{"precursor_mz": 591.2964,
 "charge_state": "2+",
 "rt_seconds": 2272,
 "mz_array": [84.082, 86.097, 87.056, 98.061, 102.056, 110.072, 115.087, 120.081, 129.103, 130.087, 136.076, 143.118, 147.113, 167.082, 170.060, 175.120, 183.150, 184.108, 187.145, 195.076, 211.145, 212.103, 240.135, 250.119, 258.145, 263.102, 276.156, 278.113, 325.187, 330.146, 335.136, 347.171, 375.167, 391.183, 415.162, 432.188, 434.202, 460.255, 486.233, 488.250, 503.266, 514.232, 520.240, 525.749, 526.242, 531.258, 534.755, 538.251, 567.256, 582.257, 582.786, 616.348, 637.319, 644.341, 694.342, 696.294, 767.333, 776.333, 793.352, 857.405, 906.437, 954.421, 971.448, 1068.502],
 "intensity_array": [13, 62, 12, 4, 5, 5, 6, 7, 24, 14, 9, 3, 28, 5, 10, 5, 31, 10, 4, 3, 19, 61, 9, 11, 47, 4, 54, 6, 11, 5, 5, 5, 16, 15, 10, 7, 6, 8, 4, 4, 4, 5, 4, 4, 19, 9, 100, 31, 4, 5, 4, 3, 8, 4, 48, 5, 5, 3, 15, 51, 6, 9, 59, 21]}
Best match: LPNYGVFDEK
Estimated probability: 99%
Modifications: none
Elemental formula: C55H80N12O17
Share of listed intensity explained: 88%
Bond coverage: 9 of 9
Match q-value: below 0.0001
From protein: Glutamine-dependent NAD(+) synthetase (nadE, A0A6L9JPN5)
Position in protein: 115-124
Precursor neutral mass: 1180.578 Da
Order not shown by the fragments: none
Matched peaks: 84.082 [immonium K-NH3] | 86.097 [immonium L/I] | 87.056 [immonium N] | 102.056 [immonium E] | 120.081 [immonium F] | 129.103 [y1-H2O] | 130.087 [y1-NH3] | 136.076 [immonium Y] | 147.113 [y1] | 183.150 [a2] | 184.108 [internal PN-CO] | 211.145 [b2] | 212.103 [internal PN] | 250.119 [internal NY-CO] | 258.145 [y2-H2O] | 263.102 [internal FD] | 276.156 [y2] | 278.113 [internal NY] | 325.187 [b3] | 335.136 [internal NYG] | 375.167 [internal PNY] | 391.183 [y3] | 432.188 [internal PNYG] | 434.202 [internal NYGV] | 460.255 [a4] | 486.233 [y8(2+)] | 488.250 [b4] | 520.240 [y4-H2O] | 525.749 [y9-H2O(2+)] | 526.242 [y9-NH3(2+)] | 531.258 [internal PNYGV] | 534.755 [y9(2+)] | 538.251 [y4] | 582.786 [precursor-NH3(2+)] | 616.348 [a6] | 637.319 [y5] | 644.341 [b6] | 694.342 [y6] | 857.405 [y7] | 906.437 [b8] | 954.421 [y8-NH3] | 971.448 [y8] | 1068.502 [y9]

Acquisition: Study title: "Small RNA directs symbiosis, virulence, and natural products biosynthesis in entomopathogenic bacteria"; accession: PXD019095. Sampled organism(s): Photorhabdus laumondii. The protease used was trypsin. Source instrument: Q Exactive.